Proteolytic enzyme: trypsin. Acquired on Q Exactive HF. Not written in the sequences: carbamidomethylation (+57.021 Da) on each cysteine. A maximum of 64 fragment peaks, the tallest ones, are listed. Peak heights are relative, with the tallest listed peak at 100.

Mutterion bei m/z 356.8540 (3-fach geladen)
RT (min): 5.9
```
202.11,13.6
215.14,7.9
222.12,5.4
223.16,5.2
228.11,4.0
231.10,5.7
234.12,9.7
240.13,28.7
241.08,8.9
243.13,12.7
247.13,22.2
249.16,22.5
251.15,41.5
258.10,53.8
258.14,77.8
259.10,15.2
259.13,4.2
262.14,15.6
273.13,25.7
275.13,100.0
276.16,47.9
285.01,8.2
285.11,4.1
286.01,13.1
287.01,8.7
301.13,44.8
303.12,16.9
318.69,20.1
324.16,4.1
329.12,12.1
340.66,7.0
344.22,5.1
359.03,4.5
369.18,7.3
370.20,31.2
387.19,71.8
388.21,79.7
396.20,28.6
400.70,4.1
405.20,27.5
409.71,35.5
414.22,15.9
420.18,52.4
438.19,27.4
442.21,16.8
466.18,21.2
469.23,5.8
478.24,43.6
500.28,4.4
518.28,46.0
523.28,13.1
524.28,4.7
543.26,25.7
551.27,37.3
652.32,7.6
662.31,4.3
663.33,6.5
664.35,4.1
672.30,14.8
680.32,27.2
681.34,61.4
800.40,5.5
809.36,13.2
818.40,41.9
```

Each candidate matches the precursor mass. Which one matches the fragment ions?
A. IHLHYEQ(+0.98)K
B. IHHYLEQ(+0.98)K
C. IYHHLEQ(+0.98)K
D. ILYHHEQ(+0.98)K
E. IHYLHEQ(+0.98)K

IHHYLEQ(+0.98)K, labeled B. For the b and y ions, the match counts are 7 for A, 11 for B, 7 for C, 4 for D and 8 for E.

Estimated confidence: 99%
Identified fragments: [(215.14, "int(LE-CO)"), (223.16, "a2"), (231.10, "int(EQ(+0.98)-CO)"), (241.08, "int(EQ(+0.98)-H2O)"), (243.13, "int(LE)"), (247.13, "int(HH-CO)"), (251.15, "b2"), (258.14, "y2-H2O"), (259.10, "int(EQ(+0.98))"), (259.13, "y2-NH3"), (273.13, "int(HY-CO)"), (275.13, "int(HH)"), (276.16, "y2"), (301.13, "int(HY)"), (370.20, "b3-H2O"), (387.19, "y3-H2O"), (388.21, "b3"), (400.70, "y6-H2O^2"), (405.20, "y3"), (409.71, "y6^2"), (414.22, "int(HYL)"), (438.19, "int(HHY)"), (469.23, "y7-H2O^2"), (478.24, "y7^2"), (500.28, "y4-H2O"), (518.28, "y4"), (523.28, "a4"), (543.26, "int(HYLE)"), (551.27, "b4"), (664.35, "b5"), (681.34, "y5"), (818.40, "y6")]